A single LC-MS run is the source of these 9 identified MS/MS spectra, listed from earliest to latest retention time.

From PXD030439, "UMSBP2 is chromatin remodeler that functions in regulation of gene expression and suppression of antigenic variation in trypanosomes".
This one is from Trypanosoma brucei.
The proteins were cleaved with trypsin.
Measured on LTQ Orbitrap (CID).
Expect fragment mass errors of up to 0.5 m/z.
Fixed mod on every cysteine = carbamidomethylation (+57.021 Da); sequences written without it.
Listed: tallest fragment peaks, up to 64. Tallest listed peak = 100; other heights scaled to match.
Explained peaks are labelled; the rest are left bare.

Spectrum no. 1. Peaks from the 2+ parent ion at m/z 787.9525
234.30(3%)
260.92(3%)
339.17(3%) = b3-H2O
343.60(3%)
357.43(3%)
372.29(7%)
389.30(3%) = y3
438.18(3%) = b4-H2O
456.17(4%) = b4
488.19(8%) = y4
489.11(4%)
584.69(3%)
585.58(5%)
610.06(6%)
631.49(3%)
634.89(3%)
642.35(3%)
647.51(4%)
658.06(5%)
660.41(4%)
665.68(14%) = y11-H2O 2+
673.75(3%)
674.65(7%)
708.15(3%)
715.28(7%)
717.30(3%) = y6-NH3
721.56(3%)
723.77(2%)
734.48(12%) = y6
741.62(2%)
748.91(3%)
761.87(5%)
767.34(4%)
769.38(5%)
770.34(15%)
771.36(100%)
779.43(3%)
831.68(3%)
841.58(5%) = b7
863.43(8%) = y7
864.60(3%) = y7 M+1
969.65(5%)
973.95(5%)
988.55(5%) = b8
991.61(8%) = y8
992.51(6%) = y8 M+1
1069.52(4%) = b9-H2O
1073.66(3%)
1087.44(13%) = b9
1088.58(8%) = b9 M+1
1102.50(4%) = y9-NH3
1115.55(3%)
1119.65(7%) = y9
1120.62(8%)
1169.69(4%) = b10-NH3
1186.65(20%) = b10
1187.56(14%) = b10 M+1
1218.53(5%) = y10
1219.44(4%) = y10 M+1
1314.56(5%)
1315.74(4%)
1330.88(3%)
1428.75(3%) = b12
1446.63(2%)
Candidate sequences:
1. VKEVKQEFVVQNK (very high, 99%)
Formula: C71H119N19O21
Cleavages seen: 9 of 12

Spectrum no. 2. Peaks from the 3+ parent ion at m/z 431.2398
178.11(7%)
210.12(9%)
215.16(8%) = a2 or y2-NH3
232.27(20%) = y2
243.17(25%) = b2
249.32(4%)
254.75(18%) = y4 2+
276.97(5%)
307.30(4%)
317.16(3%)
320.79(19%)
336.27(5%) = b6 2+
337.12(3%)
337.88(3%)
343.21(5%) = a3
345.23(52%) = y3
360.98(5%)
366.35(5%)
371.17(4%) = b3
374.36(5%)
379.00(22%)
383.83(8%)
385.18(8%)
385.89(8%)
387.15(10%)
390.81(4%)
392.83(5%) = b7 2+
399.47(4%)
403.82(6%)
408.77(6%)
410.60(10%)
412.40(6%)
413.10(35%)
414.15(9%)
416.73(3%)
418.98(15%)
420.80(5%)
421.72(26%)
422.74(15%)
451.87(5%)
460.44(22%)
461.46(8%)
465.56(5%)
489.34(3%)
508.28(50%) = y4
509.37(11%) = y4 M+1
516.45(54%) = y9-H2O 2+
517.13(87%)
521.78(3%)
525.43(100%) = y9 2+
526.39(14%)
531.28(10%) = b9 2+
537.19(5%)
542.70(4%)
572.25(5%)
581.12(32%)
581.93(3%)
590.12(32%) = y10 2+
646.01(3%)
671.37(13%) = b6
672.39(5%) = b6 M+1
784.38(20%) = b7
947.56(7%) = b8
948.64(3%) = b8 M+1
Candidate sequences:
1. LEQKGDIYLGR (very high, 99%)
Formula: C57H94N16O18
Cleavages seen: 7 of 10

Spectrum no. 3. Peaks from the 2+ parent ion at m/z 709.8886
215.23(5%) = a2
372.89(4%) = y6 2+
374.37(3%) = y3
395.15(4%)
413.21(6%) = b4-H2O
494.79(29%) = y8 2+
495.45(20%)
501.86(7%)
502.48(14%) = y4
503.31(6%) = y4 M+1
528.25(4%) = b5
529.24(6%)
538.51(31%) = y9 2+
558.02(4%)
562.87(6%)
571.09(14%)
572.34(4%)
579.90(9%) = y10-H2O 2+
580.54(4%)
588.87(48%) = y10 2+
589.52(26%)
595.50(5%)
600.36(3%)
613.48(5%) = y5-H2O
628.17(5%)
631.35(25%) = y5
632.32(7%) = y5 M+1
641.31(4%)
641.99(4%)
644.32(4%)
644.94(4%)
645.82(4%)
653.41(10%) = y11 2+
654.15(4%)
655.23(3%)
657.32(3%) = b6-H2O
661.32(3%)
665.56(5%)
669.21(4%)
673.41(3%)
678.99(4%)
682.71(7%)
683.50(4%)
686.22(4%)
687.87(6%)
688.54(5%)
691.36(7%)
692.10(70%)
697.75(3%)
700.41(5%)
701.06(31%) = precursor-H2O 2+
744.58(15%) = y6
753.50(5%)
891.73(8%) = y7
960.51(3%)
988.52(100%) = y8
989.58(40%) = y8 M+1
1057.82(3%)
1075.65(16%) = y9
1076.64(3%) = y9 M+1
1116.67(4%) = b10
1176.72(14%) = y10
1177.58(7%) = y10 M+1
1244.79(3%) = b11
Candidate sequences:
1. LETSPFIEQAKR (very high, 99%)
Formula: C63H103N17O20
Cleavages seen: 11 of 11

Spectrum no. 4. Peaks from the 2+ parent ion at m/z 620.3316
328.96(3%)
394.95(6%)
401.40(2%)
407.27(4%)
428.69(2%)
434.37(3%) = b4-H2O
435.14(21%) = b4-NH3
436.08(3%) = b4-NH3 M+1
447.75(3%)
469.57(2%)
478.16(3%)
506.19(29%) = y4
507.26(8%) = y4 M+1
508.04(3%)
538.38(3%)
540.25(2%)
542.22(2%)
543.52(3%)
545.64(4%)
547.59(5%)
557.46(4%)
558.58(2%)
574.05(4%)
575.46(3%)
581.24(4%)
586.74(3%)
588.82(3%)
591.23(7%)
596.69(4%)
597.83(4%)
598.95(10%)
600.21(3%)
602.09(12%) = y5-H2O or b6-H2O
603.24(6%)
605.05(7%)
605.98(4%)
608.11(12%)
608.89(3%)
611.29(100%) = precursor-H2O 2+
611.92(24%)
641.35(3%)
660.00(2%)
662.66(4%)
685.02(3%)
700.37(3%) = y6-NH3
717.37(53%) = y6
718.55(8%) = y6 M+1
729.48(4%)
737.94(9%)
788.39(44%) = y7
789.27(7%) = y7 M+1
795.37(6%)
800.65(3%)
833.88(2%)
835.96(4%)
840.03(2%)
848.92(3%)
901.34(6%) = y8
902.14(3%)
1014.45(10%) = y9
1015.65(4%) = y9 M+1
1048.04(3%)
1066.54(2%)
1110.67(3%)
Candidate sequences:
1. QPIIAPNEMAR (very high, 98%)
Formula: C53H90N16O16S
Cleavages seen: 5 of 10

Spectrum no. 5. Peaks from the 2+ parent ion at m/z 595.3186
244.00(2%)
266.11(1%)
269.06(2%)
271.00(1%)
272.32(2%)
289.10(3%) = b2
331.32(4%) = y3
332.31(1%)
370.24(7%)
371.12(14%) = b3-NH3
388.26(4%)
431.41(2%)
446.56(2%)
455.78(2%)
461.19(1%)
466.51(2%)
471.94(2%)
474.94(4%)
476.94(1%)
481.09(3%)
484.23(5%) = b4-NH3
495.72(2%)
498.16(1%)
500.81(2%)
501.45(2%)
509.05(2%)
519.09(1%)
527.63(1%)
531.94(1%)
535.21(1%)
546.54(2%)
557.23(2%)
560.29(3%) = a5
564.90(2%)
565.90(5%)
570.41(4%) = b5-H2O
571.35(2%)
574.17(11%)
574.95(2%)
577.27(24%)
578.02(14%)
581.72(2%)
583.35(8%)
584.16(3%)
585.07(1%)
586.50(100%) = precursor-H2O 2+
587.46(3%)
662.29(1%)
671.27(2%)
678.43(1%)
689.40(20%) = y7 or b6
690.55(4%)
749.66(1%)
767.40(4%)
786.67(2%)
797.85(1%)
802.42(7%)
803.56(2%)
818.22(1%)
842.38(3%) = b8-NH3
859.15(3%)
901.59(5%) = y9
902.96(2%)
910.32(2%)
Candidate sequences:
1. QCVLSTLGSPK (very high, 99%)
Formula: C50H88N14O17S
Cleavages seen: 2 of 10

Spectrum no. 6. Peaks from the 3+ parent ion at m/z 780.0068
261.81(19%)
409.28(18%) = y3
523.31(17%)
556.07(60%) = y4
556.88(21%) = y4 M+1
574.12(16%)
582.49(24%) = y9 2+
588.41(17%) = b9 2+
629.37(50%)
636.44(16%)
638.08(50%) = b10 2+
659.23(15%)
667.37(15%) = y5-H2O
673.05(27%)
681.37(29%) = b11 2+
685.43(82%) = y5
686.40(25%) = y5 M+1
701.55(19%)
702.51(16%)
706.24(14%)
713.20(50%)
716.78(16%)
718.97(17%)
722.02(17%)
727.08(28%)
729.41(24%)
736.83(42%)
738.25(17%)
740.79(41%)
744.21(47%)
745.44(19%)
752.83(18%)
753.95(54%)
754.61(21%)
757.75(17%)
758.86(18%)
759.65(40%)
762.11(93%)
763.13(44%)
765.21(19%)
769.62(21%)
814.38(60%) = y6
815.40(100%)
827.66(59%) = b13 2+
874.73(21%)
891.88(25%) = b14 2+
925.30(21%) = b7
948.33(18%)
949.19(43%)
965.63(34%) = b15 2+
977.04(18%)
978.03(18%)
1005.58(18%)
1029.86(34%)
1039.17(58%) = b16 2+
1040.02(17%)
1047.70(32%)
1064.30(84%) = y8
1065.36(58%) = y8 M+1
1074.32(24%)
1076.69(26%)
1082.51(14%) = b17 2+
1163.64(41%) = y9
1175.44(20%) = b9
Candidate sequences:
1. YFDKQNESYVSYEEFM[Oxidation]SR (very high, 99%)
Formula: C104H144N24O36S
Cleavages seen: 10 of 17

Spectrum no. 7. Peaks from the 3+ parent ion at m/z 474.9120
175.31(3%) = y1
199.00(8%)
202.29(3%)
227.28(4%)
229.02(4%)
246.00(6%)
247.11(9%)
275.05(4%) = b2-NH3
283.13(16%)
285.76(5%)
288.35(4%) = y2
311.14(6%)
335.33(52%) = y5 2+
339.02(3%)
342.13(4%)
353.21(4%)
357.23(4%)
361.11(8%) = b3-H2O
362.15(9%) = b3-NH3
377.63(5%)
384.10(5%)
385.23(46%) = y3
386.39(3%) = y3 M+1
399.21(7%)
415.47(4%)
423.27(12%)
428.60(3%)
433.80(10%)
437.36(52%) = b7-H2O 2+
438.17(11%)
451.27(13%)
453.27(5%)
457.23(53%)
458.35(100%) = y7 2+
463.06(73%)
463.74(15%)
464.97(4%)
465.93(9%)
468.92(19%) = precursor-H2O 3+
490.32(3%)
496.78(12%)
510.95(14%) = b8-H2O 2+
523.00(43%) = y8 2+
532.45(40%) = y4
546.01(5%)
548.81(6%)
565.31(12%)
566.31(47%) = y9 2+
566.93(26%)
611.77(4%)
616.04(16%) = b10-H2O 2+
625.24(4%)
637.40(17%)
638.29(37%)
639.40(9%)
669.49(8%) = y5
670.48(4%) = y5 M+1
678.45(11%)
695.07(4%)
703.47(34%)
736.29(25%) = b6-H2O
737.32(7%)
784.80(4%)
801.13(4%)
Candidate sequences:
1. QYSEFVHFPIR (very high, 99%)
Formula: C68H95N17O17
Cleavages seen: 8 of 10

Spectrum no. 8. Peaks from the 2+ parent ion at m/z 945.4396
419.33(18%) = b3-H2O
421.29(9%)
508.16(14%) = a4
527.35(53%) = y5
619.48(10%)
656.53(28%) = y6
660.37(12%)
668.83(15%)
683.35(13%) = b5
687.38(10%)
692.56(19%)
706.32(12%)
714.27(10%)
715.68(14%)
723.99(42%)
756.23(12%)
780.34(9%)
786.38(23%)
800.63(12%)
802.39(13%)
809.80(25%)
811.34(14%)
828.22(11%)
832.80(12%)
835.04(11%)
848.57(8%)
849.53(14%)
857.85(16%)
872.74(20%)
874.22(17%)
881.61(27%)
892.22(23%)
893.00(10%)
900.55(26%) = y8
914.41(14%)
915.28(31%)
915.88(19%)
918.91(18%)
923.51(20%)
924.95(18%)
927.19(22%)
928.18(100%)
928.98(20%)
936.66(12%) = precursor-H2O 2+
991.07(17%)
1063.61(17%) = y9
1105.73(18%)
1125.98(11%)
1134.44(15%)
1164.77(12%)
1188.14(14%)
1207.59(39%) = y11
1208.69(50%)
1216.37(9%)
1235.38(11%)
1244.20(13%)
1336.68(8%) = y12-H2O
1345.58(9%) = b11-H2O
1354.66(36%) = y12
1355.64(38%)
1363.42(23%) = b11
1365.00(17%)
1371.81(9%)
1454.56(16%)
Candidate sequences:
1. WSYVM[Oxidation]SGYDEEPLGLK (high, 90%)
Formula: C86H124N18O28S
Cleavages seen: 6 of 15

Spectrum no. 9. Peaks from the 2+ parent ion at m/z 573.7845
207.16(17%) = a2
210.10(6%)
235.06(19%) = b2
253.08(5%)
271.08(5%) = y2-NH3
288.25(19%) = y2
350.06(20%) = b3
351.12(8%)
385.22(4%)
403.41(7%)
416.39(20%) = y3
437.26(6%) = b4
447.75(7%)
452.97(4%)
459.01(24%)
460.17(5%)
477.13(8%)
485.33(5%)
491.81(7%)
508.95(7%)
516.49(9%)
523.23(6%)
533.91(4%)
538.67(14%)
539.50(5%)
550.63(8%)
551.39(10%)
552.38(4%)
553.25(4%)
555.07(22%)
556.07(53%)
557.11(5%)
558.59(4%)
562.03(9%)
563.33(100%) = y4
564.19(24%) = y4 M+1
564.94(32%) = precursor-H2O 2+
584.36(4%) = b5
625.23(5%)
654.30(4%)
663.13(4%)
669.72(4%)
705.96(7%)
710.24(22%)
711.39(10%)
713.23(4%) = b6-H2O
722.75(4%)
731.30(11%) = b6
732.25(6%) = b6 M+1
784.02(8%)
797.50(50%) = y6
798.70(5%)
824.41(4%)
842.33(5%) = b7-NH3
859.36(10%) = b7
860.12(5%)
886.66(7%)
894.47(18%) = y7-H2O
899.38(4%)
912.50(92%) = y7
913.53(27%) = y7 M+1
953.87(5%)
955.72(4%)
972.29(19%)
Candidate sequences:
1. AYDSFFQLR (very high, 99%)
Formula: C54H75N13O15
Cleavages seen: 6 of 8